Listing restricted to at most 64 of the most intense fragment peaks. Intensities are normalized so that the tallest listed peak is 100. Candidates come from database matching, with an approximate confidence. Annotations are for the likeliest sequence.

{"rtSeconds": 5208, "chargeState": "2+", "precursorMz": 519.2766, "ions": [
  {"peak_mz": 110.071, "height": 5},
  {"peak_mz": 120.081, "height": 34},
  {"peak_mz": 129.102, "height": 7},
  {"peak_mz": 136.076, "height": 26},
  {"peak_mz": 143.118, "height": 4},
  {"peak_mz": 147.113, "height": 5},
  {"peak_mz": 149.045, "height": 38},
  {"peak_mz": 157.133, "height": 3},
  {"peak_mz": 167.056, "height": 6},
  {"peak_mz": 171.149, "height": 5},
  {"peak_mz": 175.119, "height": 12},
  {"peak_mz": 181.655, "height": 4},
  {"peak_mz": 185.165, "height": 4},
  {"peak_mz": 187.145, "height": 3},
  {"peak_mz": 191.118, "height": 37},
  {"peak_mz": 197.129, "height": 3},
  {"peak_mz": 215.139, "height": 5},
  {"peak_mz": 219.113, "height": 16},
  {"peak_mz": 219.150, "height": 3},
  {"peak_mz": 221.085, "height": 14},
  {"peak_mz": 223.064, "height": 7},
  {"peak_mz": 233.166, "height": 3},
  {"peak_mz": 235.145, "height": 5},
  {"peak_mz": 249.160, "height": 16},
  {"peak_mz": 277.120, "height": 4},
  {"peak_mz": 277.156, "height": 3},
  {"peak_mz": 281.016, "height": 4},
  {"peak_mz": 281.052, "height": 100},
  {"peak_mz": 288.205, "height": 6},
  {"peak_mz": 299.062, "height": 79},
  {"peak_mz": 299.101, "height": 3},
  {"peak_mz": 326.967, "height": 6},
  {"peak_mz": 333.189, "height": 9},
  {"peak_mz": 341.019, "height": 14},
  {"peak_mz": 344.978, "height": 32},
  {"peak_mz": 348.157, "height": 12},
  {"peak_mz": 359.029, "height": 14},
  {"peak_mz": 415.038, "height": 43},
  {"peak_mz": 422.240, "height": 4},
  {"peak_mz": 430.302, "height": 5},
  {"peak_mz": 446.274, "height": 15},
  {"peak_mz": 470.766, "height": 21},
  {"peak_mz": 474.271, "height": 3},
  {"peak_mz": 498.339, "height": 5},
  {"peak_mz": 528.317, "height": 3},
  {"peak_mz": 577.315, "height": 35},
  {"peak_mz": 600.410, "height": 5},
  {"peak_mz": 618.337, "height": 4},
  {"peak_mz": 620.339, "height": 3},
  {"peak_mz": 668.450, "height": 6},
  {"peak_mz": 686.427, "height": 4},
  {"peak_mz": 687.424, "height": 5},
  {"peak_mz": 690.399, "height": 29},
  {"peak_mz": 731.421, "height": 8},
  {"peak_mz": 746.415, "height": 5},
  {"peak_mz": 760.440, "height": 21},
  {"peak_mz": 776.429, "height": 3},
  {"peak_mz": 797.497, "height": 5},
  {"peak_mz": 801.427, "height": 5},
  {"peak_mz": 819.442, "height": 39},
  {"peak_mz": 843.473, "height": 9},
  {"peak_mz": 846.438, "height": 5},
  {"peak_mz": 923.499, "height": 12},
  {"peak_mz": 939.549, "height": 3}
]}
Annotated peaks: 120.081 immonium F | 175.119 y1 | 191.118 a2 | 219.113 b2 | 333.189 y3 | 348.157 b3 | 446.274 y4 | 577.315 y5 | 690.399 y6 | 801.427 y7-H2O | 819.442 y7
Possible peptides: {"AFEIMLTGR": 0.99}
Modifications: none; Formula: C46H76N12O13S; Monoisotopic mass: 1036.5376 Da; Bond coverage: 6 of 8; Source protein: Probable enoyl-CoA hydratase EchA12 (echA12, P9WNN7); Neutral mass: 1036.539 Da

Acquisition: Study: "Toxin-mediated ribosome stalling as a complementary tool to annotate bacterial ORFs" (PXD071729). The sample was obtained from Mycobacterium tuberculosis H37Rv. The digest was prepared with trypsin. The measurements were made on Orbitrap Eclipse.